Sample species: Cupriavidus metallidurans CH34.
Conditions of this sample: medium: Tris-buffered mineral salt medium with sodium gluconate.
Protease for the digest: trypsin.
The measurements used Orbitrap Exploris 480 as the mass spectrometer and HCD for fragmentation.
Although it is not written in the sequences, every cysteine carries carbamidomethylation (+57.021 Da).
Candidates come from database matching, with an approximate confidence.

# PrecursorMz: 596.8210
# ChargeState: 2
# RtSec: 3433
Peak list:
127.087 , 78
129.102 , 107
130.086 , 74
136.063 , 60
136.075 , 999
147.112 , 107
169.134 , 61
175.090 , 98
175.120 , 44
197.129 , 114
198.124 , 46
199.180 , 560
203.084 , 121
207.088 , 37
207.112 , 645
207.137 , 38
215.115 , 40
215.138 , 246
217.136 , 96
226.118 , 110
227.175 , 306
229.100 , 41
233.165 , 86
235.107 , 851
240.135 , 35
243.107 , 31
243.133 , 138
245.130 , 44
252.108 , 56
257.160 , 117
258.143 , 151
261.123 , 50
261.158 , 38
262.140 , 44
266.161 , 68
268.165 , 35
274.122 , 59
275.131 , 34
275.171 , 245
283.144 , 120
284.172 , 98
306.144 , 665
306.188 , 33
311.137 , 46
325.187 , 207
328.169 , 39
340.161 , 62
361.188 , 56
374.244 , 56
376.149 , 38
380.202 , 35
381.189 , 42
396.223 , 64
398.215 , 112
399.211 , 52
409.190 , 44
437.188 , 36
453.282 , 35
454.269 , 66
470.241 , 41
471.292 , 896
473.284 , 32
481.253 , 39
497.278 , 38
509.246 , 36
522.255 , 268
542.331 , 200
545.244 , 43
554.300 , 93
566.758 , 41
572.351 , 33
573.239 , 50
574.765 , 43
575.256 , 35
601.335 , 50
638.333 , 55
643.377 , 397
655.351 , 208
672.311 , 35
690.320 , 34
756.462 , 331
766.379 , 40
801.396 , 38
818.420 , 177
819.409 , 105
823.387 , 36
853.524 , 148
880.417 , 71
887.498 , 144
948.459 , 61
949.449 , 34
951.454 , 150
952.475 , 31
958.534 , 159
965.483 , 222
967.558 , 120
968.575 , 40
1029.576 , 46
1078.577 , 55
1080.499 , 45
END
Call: YAAMITAPVQK
Reliability: 99%
Molecular formula: C54H89N13O15S
Matched intensity: 60%
Bond coverage: 10 of 10
Taxon: Cupriavidus metallidurans
Observed mass: 1191.627 Da
Order not fixed by the main ion series: none
Identified fragments: 136.075 is imm(Y), 471.292 is y4+, 235.107 is b2+, 306.144 is b3+, 207.112 is a2+, 643.377 is y6+, 756.462 is y7+, 215.138 is IT internal, 275.171 is y2+, 325.187 is PVQ internal, 542.331 is y5+, 958.534 is y9+, 258.143 is y2-NH3+, 887.498 is y8+, 203.084 is AM internal, 257.160 is y2-H2O+, 197.129 is PV internal, 147.112 is y1+, 129.102 is y1-H2O+, 819.409 is b8+, 175.090 is AM-CO internal, 217.136 is MI-CO internal, 130.086 is y1-NH3+, 454.269 is y4-NH3+, 396.223 is APVQ internal, 169.134 is PV-CO internal, 274.122 is AAM internal, 374.244 is y3+, 1029.576 is y10+, 409.190 is a4+, 245.130 is MI internal, 801.396 is b8-H2O+, 437.188 is b4+, 268.165 is APV internal, 453.282 is y4-H2O+
Probably co-isolated: IEAGGPFPYDK, charge 2, m/z 597.30; its peaks: 243.133 is b2+, 262.140 is y2+, 522.255 is y4+, 766.379 is y6+, 880.417 is y8+, 951.454 is y9+, 1080.499 is y10+